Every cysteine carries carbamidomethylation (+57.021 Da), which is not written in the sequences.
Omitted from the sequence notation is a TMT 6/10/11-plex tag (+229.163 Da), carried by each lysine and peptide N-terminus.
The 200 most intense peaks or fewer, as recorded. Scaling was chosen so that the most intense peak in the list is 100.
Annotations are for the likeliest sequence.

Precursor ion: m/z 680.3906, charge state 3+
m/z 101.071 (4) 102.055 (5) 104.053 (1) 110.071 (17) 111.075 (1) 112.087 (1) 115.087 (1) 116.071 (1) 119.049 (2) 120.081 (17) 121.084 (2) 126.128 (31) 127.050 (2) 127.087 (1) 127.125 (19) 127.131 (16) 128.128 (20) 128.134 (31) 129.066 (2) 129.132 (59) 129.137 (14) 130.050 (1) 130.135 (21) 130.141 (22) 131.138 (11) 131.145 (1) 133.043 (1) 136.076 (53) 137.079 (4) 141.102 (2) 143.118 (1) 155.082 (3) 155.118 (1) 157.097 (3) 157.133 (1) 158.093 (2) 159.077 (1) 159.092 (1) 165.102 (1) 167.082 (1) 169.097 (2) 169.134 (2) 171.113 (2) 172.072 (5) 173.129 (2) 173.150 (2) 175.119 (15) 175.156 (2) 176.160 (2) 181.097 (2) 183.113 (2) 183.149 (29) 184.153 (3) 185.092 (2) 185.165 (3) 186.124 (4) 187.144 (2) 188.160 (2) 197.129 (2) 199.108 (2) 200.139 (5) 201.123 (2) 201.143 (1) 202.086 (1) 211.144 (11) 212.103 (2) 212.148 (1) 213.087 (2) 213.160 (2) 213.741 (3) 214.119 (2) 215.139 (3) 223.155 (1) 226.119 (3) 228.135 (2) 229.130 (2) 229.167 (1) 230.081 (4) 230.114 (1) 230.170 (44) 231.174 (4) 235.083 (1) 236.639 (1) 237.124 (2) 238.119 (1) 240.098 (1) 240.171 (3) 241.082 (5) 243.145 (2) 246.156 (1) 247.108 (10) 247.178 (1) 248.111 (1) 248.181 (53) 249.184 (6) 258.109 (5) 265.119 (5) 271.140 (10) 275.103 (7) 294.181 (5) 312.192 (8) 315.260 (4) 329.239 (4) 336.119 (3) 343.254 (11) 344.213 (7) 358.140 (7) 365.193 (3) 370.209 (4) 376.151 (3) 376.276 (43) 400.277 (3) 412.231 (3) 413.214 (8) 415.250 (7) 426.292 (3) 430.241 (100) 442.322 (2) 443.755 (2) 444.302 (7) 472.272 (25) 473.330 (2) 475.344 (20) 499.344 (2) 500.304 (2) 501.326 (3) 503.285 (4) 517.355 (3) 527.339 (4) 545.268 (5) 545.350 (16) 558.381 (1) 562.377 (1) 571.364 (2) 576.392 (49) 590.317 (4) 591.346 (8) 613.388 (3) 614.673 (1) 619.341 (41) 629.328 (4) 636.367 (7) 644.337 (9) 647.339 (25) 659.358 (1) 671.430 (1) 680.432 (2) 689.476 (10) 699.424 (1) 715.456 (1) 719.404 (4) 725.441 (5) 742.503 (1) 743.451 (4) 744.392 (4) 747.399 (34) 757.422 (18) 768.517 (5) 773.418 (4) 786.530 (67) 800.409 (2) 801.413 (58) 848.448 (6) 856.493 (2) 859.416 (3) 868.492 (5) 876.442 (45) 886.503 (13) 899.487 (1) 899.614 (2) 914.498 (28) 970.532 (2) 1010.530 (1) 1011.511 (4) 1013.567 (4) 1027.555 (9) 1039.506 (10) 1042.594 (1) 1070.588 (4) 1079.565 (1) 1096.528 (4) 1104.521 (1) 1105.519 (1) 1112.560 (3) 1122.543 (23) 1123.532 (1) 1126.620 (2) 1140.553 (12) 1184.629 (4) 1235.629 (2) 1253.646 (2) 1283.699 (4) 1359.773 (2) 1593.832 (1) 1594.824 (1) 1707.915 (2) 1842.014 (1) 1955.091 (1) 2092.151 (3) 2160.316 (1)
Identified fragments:
mz,ion
376.276,y1
475.344,y2
576.392,y3
689.476,y4
786.530,y5
899.614,y6
344.213,b1
415.250,b2
472.272,b3
619.341,b4
747.399,b5
876.442,b6
1039.506,b7
1140.553,b8
1253.646,b9
558.381,y3-H2O
768.517,y5-H2O
859.416,b6-NH3
1122.543,b8-H2O
1123.532,b8-NH3
1235.629,b9-H2O
591.346,a4
719.404,a5
848.448,a6
1011.511,a7
1112.560,a8
294.181,internal TIP-H2O
312.192,internal TIP
101.071,immonium Q
102.055,immonium E
120.081,immonium F
136.076,immonium Y
230.170,tag ion
126.128,reporter ion
127.125,reporter ion
127.131,reporter ion
128.128,reporter ion
128.134,reporter ion
129.132,reporter ion
129.137,reporter ion
130.135,reporter ion
130.141,reporter ion
131.138,reporter ion
131.145,reporter ion
121.084,immonium F iso1
137.079,immonium Y iso1
231.174,tag ion iso1
Proposed sequence: NAGFQEYTIPITVK [99%]
Elemental formula: C89[13C]8H153N19[15N]2O26; Monoisotopic mass: 2038.1505 Da; Precursor error: -0.2 ppm; Cleavages seen: 13 of 13; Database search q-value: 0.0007; Protein: Desmocollin-3 (DSC3, Q14574); Species: Homo sapiens; Neutral mass: 2038.150 Da

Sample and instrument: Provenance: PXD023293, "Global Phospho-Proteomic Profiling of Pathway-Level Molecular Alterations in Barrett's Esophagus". The biological material was derived from Homo sapiens. The sample: material: esophageal biopsy; multiplexed: Barrett's esophagus, paired adjacent normal and non-Barrett's control biopsies. The protein sample was treated with trypsin for digestion. Run on Q Exactive HF-X. Fragment m/z values are singly charged equivalents where a charge could be assigned, and as recorded otherwise.